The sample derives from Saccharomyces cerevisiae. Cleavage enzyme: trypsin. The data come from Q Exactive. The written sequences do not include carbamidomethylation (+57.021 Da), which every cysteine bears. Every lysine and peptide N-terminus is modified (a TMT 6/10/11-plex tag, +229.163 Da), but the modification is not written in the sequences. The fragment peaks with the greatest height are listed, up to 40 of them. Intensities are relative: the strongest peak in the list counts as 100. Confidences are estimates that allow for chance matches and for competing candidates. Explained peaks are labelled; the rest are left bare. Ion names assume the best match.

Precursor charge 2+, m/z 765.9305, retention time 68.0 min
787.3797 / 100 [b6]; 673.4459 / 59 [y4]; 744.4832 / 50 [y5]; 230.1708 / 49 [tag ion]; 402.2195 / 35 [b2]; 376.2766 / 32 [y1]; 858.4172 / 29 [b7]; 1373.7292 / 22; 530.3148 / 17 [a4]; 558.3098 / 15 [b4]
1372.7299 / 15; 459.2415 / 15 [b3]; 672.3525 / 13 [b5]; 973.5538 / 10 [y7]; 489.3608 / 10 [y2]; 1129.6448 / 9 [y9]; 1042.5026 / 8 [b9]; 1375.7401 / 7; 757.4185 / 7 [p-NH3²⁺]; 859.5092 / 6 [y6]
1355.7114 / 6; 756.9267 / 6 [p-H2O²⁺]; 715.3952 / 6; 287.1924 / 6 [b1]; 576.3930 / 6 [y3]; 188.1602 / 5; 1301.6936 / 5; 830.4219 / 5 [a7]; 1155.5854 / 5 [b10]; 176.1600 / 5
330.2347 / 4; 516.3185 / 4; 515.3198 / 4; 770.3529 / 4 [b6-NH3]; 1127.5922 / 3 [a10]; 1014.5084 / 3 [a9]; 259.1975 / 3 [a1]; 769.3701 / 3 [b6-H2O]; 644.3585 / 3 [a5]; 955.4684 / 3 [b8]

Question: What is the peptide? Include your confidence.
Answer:
- GDGVNDAPSLK (0.99)

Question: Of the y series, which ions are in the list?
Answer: y1, y2, y3, y4, y5, y6, y7 and y9.

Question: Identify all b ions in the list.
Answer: b1, b2, b3, b4, b5, b6, b7, b8, b9 and b10.

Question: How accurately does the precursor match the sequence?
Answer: The expected m/z is 765.9300, making the error +0.6 ppm.